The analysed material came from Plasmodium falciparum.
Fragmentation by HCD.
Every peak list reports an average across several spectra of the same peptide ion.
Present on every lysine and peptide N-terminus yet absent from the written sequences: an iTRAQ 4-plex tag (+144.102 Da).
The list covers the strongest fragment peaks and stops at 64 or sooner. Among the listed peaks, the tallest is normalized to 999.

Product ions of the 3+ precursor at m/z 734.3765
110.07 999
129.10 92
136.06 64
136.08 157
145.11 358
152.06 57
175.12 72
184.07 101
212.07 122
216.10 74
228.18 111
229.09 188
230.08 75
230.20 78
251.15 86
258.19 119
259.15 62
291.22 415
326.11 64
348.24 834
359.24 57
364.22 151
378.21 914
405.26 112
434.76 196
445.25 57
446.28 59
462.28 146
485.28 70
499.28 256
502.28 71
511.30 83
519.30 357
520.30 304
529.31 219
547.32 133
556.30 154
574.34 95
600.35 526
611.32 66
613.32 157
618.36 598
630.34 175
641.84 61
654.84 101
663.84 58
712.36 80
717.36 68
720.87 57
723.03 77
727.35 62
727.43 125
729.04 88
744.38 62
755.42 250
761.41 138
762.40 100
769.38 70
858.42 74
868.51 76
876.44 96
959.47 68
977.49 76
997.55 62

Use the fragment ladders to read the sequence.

The neutral mass of the precursor (m/z 734.3765, 3+) is 2200.108 Da.

In the y series, reading runs from the C-terminus and begins at water plus a proton (19.018):
y1 291.22: +272.20 = K(+144.10)
y2 348.24: +57.02 = G
y3 462.28: +114.04 = N
y4 519.30: +57.02 = G
y6 761.41: +242.11 = tentatively E + L/I, or N + Q, order unknown
Subtract the last y ion from the whole peptide (MH+): 1439.70 = a gap, not read here

Series: b; read from: N-terminus; start: a proton (1.007):
b1 258.19: +257.18 = L/I with the terminal +144.10
b2 359.24: +101.05 = T
b3 446.28: +87.04 = S
b4 547.32: +101.04 = T
b5 618.36: +71.04 = A
b6 755.42: +137.06 = H
b7 868.51: +113.09 = L/I
b8 997.55: +129.04 = E

Between the cleavages of b 997.55 and y 761.41, by the precursor mass: 443.16 = a gap, not read here

These singly charged ions give only part of the sequence: LTSTAHLE<443.16><242.11>GNGK. Any L could be I.

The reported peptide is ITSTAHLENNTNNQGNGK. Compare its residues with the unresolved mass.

443.16: NNTN, 443.176 by calculation
242.11: NQ, 242.102 by calculation
Total: 2200.108 Da calculated, 2200.108 Da from the precursor.

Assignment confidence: 99%
Fragment ions: imm. H = 110.07 | b(6) 2+ = 378.21 | y(2) = 348.24 | b(5) = 618.36 | b(5)-H2O = 600.35 | y(1) = 291.22 | whole tag = 145.11 | y(4) = 519.30 | b(8) 2+ = 499.28 | b(6) = 755.42 | b(4)-H2O = 529.31 | b(7) 2+ = 434.76 | internal NN = 229.09 | y(5)-NH3 = 630.34 | b(10) 2+ = 613.32 | b(9) 2+ = 556.30 | y(3) = 462.28 | y(6) = 761.41 | b(4) = 547.32 | a(6) = 727.43 | b(1) = 258.19 | b(11)-H2O 2+ = 654.84 | internal HL = 251.15 | b(12)-NH3 2+ = 712.36 | a(1) = 230.20 | b(7) = 868.51 | y(7)-NH3 = 858.42 | internal NT = 216.10 | y(4)-NH3 = 502.28 | b(13)-NH3 2+ = 769.38 | y(8)-NH3 = 959.47 | y(6)-NH3 = 744.38 | b(8) = 997.55 | b(3) = 446.28 | b(11) 2+ = 663.84 | b(12) 2+ = 720.87 | b(2) = 359.24 | y(3)-NH3 = 445.25